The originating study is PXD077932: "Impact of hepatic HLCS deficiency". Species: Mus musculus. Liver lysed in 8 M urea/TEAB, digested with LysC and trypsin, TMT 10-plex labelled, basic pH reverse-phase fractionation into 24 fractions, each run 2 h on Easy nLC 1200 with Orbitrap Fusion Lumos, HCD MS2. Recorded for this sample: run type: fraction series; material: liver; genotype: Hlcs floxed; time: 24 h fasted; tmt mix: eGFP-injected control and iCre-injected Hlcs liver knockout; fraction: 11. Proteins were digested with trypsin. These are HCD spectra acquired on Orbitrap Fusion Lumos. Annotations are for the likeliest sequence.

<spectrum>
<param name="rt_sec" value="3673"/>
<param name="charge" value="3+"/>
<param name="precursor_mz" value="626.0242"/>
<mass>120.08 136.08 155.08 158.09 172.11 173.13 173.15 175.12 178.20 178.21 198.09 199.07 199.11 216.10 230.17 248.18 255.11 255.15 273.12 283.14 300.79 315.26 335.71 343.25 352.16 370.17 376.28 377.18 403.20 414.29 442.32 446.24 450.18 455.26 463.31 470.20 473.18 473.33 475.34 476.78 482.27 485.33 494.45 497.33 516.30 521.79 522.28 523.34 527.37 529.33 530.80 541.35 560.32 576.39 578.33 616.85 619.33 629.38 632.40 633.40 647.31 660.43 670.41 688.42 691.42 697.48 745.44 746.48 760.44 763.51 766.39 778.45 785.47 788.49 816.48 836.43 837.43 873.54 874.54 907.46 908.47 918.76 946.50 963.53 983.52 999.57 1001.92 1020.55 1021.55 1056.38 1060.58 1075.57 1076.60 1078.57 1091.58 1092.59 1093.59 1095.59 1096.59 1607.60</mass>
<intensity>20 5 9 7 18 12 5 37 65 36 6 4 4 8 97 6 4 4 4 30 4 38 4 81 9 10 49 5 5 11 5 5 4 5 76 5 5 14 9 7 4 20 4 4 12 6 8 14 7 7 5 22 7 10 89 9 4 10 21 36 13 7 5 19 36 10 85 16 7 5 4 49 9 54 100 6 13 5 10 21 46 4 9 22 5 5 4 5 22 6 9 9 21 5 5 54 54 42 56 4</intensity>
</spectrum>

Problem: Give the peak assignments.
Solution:
- y1, 376.28
- y2, 463.31
- y3, 578.33
- y4, 691.42
- y5, 778.45
- y7, 963.53
- y7 2+, 482.27
- y8, 1060.58
- y8 2+, 530.80
- b1, 343.25
- b3, 541.35
- b4, 688.42
- b5, 745.44
- b6, 816.48
- y3-H2O, 560.32
- y5-H2O, 760.44
- y7-NH3, 946.50
- y8-H2O 2+, 521.79
- y8-NH3 2+, 522.28
- b3-H2O, 523.34
- b4-H2O, 670.41
- a1, 315.26
- a4, 660.43
- a6, 788.49
- int. PG, 155.08
- int. QS-H2O, 198.09
- int. PT, 199.11
- int. QS, 216.10
- int. GQS-H2O, 255.11
- int. GQS, 273.12
- int. PGQ, 283.14
- int. PGQS, 370.17
- int. TFGA, 377.18
- int. PTFG, 403.20
- F immonium, 120.08
- whole tag, 230.17

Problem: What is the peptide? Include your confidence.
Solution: (+229.16)-LPTFGAPGQSLDSK(+229.16)
Estimated confidence: 0.99

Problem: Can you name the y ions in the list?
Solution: y1, y2, y3, y4, y5, y7 and y8.

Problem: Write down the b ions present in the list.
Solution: b1, b3, b4, b5 and b6.

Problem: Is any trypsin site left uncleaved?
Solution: Missed sites: 0.